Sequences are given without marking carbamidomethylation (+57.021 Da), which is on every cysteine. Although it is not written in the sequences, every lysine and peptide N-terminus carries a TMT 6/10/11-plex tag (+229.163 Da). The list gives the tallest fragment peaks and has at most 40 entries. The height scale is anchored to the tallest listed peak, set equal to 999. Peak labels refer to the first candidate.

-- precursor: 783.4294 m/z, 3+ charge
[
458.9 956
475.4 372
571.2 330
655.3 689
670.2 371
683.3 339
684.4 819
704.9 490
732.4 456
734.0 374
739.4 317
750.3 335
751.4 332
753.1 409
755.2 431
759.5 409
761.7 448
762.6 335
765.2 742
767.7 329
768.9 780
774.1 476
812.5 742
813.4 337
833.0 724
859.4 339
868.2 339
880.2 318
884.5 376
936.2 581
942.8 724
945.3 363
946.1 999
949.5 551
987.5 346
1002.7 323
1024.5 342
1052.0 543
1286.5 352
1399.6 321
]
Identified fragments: y5 571.2; y6 684.4; b12^2+ 768.9; y7 812.5; y7 isotope 813.4; y15^2+ or b13^2+ 833.0; b6 884.5; y17^2+ 945.3; b15^2+ 946.1; y8 949.5; b16^2+ 1002.7; b17^2+ 1052.0; b10 1286.5; b11 1399.6
First choice: NDPQSITADDLHQLLIVAR (0.99)
Modifications: only the fixed ones
Molecular formula: C99[13C]4H171N28[15N]O33
Calculated mass: 2347.2699 Da
Measured neutral mass: 2347.266 Da

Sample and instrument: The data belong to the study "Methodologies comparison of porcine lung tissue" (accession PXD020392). Organism: Sus scrofa domesticus. Proteolysis was carried out with trypsin. Instrument and fragmentation method: Orbitrap Fusion Lumos, CID. The fragment scans are low resolution (about ±0.5 m/z).